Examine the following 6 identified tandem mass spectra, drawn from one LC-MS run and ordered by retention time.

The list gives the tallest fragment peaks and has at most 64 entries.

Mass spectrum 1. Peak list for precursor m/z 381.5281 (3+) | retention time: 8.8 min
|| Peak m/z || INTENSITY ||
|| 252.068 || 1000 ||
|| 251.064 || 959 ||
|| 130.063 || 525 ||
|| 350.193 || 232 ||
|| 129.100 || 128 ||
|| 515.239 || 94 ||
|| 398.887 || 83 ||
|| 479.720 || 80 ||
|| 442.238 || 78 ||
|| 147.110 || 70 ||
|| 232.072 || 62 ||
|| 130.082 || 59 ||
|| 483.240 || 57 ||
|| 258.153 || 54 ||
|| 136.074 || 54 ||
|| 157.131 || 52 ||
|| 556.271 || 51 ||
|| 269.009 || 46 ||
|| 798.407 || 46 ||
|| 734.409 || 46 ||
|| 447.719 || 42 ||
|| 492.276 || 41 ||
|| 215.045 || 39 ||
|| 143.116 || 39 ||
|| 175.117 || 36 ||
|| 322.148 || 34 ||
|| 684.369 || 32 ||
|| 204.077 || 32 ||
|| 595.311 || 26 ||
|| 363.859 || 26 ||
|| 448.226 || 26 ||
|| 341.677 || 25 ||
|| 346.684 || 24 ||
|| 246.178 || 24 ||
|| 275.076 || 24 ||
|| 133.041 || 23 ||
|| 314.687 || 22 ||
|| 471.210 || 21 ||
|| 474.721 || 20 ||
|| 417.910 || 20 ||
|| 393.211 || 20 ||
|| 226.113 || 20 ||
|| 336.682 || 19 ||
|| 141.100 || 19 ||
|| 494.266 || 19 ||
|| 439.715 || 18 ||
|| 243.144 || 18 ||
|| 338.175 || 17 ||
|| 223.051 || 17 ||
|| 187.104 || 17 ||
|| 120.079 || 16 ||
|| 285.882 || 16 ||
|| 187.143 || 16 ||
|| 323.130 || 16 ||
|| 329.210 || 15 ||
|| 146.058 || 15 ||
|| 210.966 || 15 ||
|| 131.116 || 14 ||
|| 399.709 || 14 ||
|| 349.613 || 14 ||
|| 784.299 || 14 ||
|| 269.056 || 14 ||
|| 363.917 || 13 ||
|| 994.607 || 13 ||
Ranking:
1. IAC[Carbamidomethyl]NKYM[Oxidation]VK (prob. 90%)
Bonds covered: 8 of 8; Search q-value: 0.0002
What each peak is: 129.100 -> y1-H2O, 130.082 -> y1-NH3, 133.041 -> immonium C(cam), 136.074 -> immonium Y, 147.110 -> y1, 157.131 -> a2, 246.178 -> y2, 393.211 -> y3, 399.709 -> y6^2, 447.719 -> y7-CH4SO^2, 471.210 -> y7-NH3^2, 479.720 -> y7^2, 483.240 -> y8-CH4SO^2, 492.276 -> y4-CH4SO, 515.239 -> y8^2, 556.271 -> y4, 684.369 -> y5, 734.409 -> y6-CH4SO, 798.407 -> y6

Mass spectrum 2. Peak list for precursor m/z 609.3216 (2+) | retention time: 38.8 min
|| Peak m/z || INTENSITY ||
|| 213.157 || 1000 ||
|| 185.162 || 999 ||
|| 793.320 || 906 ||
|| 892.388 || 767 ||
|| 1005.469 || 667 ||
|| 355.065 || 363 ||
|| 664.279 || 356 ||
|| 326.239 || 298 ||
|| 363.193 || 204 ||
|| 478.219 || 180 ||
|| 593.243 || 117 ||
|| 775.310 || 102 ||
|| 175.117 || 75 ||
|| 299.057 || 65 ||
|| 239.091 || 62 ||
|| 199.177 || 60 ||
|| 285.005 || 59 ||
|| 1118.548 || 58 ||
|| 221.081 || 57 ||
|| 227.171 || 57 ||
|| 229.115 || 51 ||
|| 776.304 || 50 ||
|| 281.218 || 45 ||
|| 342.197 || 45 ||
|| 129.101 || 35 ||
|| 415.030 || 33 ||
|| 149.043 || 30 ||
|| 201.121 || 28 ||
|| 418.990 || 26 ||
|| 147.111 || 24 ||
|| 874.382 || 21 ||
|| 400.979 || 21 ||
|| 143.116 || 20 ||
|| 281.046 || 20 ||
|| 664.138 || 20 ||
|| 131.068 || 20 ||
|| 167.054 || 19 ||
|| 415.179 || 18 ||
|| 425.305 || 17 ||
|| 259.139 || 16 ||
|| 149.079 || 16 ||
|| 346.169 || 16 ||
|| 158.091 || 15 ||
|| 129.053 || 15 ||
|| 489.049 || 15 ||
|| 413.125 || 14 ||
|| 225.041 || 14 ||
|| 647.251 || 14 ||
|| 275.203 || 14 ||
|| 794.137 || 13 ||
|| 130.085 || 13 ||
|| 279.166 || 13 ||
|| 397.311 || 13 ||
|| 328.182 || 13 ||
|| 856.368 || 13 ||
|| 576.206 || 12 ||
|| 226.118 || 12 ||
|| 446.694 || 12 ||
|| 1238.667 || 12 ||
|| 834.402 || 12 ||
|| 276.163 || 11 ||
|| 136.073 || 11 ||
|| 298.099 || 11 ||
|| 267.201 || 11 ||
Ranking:
1. VLLVEADDSTR (prob. 99%)
Bonds covered: 10 of 10; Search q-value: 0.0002
What each peak is: 158.091 -> y1-NH3, 175.117 -> y1, 185.162 -> a2, 199.177 -> LL-CO internal, 201.121 -> VE-CO internal, 213.157 -> b2, 227.171 -> LL internal, 229.115 -> VE internal, 259.139 -> y2-NH3, 276.163 -> y2, 326.239 -> b3, 342.197 -> LVE internal, 346.169 -> y3-NH3, 363.193 -> y3, 397.311 -> a4, 415.179 -> VEAD internal, 425.305 -> b4, 446.694 -> y8^2, 478.219 -> y4, 593.243 -> y5, 647.251 -> y6-NH3, 664.279 -> y6, 775.310 -> y7-H2O, 793.320 -> y7, 874.382 -> y8-H2O, 892.388 -> y8, 1005.469 -> y9, 1118.548 -> y10

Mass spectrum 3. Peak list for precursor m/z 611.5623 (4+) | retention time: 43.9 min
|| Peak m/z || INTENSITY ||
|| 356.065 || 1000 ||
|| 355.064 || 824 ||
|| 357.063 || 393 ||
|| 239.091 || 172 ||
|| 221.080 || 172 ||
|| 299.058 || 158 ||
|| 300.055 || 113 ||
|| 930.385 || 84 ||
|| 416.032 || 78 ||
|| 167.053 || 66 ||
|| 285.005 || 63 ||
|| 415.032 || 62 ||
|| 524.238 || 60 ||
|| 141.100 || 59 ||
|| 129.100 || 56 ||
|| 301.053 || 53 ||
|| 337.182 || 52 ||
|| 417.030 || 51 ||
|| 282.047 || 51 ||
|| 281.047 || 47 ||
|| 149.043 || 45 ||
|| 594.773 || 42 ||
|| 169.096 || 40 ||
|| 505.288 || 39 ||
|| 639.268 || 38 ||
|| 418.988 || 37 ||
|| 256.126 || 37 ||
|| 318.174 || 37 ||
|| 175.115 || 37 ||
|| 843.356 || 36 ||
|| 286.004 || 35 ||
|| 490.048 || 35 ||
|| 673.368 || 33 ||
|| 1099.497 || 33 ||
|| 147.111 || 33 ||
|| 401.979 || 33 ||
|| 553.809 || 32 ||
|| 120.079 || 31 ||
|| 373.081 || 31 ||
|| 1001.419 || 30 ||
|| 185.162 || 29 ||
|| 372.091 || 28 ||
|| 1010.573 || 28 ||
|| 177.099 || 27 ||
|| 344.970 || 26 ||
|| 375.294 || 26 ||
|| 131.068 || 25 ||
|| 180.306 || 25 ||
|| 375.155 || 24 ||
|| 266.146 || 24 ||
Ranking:
1. AQGKKPTGLGAPPAAPASGFDGYER (prob. 90%)
Bonds covered: 9 of 24; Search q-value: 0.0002; Species: Arabidopsis thaliana
What each peak is: 120.079 -> immonium F, 175.115 -> y1, 505.288 -> b11^2, 524.238 -> y4, 553.809 -> b12^2, 639.268 -> y5, 673.368 -> b15^2, 843.356 -> y7, 930.385 -> y8, 1001.419 -> y9

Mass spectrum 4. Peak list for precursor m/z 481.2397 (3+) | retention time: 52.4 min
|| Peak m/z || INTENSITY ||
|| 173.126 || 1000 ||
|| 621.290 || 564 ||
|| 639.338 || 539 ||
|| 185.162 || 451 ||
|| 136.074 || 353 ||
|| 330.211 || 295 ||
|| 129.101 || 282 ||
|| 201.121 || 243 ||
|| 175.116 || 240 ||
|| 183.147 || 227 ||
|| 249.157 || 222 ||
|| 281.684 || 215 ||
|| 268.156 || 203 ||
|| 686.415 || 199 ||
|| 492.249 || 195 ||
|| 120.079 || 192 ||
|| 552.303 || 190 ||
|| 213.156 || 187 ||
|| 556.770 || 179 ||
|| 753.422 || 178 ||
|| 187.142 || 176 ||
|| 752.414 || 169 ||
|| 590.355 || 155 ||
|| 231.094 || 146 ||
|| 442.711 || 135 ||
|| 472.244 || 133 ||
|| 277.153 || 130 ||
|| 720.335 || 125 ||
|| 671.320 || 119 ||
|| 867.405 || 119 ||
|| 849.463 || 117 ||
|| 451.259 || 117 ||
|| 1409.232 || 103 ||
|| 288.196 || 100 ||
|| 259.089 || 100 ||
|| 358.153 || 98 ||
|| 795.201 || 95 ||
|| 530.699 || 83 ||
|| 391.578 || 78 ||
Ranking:
1. TVEEVFSDFRGR (prob. 90%)
Bonds covered: 6 of 11; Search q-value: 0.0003
What each peak is: 120.079 -> immonium F, 173.126 -> a2, 175.116 -> y1, 201.121 -> b2, 268.156 -> y4^2, 358.153 -> VEE internal, 442.711 -> y7^2, 492.249 -> y8^2, 556.770 -> y9^2, 621.290 -> y10^2, 720.335 -> y6-NH3, 867.405 -> y7-NH3
Probable co-eluting peptide: KKGYIPLSTYLR, 3+, precursor 480.29. Ions: 451.259 -> y3, 552.303 -> y4, 590.355 -> b5, 639.338 -> y5, 752.414 -> y6

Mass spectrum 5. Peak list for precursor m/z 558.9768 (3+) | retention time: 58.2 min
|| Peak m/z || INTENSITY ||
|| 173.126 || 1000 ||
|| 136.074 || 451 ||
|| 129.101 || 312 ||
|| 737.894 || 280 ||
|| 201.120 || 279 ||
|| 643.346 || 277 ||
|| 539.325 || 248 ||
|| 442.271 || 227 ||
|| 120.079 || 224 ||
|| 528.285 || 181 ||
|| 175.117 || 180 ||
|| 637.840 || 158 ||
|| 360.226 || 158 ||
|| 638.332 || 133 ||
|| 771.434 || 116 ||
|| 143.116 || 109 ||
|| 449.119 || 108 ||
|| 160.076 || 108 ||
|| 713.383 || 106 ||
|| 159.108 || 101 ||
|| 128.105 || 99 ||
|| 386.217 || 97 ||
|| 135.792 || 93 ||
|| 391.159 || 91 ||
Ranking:
1. SLSINEFLKPADGKR (prob. 90%)
Bonds covered: 6 of 14; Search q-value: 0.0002; Species: Arabidopsis thaliana
What each peak is: 120.079 -> immonium F, 173.126 -> a2, 175.117 -> y1, 201.120 -> b2, 360.226 -> y3, 386.217 -> y7^2, 391.159 -> NEF internal, 528.285 -> y5-H2O, 637.840 -> y11^2, 643.346 -> y6, 737.894 -> y13^2, 771.434 -> y7

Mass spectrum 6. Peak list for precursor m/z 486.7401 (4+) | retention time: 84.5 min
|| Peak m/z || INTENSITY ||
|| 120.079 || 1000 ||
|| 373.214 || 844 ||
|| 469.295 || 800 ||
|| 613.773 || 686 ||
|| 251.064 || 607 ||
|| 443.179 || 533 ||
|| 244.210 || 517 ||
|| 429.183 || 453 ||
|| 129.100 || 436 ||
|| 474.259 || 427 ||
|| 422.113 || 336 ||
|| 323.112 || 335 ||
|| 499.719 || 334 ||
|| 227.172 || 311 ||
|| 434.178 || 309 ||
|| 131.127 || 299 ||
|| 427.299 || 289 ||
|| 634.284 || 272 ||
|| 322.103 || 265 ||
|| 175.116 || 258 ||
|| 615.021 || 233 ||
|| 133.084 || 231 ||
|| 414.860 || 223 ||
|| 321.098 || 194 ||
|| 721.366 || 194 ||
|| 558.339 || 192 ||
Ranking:
1. HGGDFFSHILDPFTPTR (prob. 90%)
Bonds covered: 6 of 16; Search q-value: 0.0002; Species: Arabidopsis thaliana
What each peak is: 120.079 -> immonium F, 175.116 -> y1, 227.172 -> IL internal, 373.214 -> y3, 443.179 -> b8^2, 474.259 -> y4, 499.719 -> b9^2, 613.773 -> b11^2

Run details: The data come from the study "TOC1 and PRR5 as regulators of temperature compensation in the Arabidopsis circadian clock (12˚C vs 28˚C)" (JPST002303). Sample organism: Arabidopsis thaliana. The study asks how the Arabidopsis circadian clock keeps a period near 24 h across ambient temperatures, focusing on the clock proteins TOC1 and PRR5 and their temperature-dependent degradation by the E3 ligase LKP2. These proteomics runs compare plants at 12 °C and 28 °C. Digestion was done with trypsin. The measurements used Orbitrap Exploris 480 as the mass spectrometer and HCD for fragmentation.